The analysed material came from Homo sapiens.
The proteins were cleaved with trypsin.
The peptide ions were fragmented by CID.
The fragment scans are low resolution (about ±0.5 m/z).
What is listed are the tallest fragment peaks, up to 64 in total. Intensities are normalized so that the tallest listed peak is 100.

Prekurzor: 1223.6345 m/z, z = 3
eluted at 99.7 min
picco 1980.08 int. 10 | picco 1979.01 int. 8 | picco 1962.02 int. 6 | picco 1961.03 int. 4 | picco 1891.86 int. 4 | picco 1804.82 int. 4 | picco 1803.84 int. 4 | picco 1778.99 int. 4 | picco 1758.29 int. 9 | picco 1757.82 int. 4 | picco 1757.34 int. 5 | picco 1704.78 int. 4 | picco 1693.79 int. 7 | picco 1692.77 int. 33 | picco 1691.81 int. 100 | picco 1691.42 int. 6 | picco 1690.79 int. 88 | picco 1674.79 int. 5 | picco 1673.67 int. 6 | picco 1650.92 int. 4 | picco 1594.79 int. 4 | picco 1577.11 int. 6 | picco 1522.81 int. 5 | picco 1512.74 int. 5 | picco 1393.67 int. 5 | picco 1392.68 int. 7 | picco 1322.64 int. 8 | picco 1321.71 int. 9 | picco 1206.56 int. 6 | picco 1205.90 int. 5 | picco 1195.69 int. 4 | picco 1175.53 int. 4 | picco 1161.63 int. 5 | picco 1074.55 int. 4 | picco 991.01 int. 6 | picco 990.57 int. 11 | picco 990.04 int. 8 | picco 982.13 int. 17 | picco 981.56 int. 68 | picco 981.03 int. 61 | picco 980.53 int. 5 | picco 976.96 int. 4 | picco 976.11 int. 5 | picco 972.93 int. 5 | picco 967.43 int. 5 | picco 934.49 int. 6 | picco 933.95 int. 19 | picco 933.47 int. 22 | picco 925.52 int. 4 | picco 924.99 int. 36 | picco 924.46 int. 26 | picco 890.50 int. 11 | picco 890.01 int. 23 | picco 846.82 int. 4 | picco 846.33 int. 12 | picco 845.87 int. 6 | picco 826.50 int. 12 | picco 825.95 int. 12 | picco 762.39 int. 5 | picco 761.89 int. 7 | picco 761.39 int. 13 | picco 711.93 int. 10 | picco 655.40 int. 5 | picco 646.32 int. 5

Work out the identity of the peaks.
646.32 -> y6; 1161.63 -> y11; 1321.71 -> y12 +C[Carbamidomethyl]; 1392.68 -> y13 +A; 1690.79 -> y16 +PSN; 846.33 -> y16^2; 1803.84 -> y17 +I; 1195.69 -> b5; 655.40 -> b6^2 +N; 711.93 -> b7^2 +L; 761.39 -> b8^2 +V; 1650.92 -> b9 +E; 825.95 -> b9^2; 1778.99 -> b10 +Q; 890.01 -> b10^2; 933.47 -> b11^2 +S; 1979.01 -> b12 +I; 990.04 -> b12^2; 1577.11 -> b23^2; 924.46 -> b11-H2O^2; 1961.03 -> b12-H2O; 1962.02 -> b12-NH3; 981.03 -> b12-H2O^2; 1322.64 -> y12 M+1; 1393.67 -> y13 M+1; 1804.82 -> y17 M+1; 1980.08 -> b12 M+1

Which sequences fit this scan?
[TMTpro]-EAEK[TMTpro]ENLVEQSIPSNAC[Carbamidomethyl]SSLEVEAAISR
P(correct): 99%